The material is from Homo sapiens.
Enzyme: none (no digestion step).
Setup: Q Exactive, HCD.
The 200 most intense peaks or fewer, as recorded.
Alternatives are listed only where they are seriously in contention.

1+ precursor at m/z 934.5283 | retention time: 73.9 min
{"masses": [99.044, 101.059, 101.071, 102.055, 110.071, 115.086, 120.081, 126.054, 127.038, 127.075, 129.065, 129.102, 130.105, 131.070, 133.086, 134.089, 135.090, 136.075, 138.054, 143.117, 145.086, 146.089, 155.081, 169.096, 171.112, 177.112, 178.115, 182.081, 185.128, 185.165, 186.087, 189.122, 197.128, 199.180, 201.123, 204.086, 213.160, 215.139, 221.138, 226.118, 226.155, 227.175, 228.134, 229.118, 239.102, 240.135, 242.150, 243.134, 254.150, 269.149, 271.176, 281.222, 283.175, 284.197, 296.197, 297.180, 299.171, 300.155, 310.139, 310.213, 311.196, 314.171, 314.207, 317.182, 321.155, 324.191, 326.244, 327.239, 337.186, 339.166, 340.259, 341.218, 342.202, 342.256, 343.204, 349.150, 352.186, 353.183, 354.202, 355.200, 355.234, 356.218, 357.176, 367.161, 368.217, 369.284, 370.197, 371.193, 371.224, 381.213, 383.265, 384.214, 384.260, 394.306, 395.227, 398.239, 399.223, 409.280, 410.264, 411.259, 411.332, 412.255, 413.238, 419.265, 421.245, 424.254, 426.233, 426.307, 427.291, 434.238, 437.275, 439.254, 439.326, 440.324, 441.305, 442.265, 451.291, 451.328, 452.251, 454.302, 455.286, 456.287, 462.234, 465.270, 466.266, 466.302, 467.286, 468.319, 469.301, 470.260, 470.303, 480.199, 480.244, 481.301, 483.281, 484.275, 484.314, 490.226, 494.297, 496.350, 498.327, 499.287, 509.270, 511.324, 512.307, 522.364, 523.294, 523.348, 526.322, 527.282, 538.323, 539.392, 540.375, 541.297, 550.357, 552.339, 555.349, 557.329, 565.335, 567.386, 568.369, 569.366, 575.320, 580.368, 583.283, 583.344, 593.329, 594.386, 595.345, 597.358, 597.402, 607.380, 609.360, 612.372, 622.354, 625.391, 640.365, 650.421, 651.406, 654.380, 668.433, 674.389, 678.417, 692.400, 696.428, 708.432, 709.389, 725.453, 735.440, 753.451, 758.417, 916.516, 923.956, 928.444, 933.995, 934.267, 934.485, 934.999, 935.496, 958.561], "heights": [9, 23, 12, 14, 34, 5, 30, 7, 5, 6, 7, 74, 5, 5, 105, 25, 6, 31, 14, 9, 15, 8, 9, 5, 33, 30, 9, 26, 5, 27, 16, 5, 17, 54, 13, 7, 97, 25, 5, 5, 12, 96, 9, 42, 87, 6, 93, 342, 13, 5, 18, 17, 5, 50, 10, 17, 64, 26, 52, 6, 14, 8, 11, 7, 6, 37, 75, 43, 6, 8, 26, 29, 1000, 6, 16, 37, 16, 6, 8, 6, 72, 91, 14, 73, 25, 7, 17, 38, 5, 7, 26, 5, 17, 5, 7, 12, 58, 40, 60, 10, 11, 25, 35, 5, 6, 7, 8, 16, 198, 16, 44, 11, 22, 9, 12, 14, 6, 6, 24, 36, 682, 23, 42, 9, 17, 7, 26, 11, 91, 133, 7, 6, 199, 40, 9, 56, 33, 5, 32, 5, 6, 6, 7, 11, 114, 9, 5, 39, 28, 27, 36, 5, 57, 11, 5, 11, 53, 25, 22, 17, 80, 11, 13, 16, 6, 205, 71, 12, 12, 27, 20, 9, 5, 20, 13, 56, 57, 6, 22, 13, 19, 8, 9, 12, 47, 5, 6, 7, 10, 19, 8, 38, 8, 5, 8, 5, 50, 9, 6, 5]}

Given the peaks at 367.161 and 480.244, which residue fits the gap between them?
The distance between the peaks is 113.083, which fits the residue mass of leucine or isoleucine (L/I), 113.084.

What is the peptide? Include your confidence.
IEVLIGAGY, probability 99%

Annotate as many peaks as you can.
y1: 182.081
y2: 239.102
y3: 310.139
y4: 367.161
y5: 480.244
y6: 593.329
y7: 692.400
b2: 243.134
b3: 342.202
b4: 455.286
b5: 568.369
b6: 625.391
b7: 696.428
b8: 753.451
y4-18: 349.150
b4-18: 437.275
b5-18: 550.357
b6-18: 607.380
b7-18: 678.417
b8-18: 735.440
a2: 215.139
a3: 314.207
a4: 427.291
a5: 540.375
a7: 668.433
a8: 725.453
prec-18: 916.516
int(GA-28): 101.071
int(GA): 129.065
int(IG-28): 143.117
int(IG): 171.112
int(VL-28): 185.165
int(GAG): 186.087
int(LI-28): 199.180
int(EV-28): 201.123
int(VL): 213.160
int(LI): 227.175
int(EV): 229.118
int(IGA): 242.150
int(LIG): 284.197
int(IGAG): 299.171
int(VLI): 326.244
int(LIGA): 355.234
int(VLIG): 383.265
immonium E: 102.055
immonium Y: 136.075
b3 M+1: 343.204
b4 M+1: 456.287

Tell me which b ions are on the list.
b2, b3, b4, b5, b6, b7 and b8.

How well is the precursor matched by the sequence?
The computed m/z is 934.5244; the error is therefore +4.2 ppm.

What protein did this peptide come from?
SRSF protein kinase 2 (SRPK2, P78362), residues 553 to 561.